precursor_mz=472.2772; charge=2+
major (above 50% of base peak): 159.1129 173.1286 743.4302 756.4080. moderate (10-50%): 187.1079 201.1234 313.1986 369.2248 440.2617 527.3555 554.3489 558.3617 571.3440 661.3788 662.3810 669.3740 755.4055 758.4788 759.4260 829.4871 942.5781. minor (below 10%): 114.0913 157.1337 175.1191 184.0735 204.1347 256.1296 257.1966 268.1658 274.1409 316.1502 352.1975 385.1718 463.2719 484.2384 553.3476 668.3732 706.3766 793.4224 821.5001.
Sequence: TVSEPAVIK (prob. 35%); alternatively another sequence or form (prob. 65%)
Fragment assignments: 173.1286 = a2; 201.1234 = b2; 268.1658 = internal PAV; 316.1502 = internal VSE; 385.1718 = internal SEPA; 463.2719 = precursor-H2O++; 527.3555 = y5; 743.4302 = y7
Likely co-fragmented peptide: SVSDLAPPR (2+, m/z 471.26): 175.1191 = y1; 187.1079 = b2; 274.1409 = b3; 369.2248 = y3; 440.2617 = y4; 553.3476 = y5; 668.3732 = y6; 755.4055 = y7

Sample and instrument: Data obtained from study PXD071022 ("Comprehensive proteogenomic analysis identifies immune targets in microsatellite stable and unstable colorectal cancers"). The sample was sourced from Homo sapiens. Sample details: material: primary tumor tissue (colon); clinical group: colorectal adenocarcinoma; extract: HLA class I peptides (W6/32 immunoprecipitation). Proteolytic digestion was not part of the sample preparation. Tandem mass spectra were obtained on Orbitrap Ascend.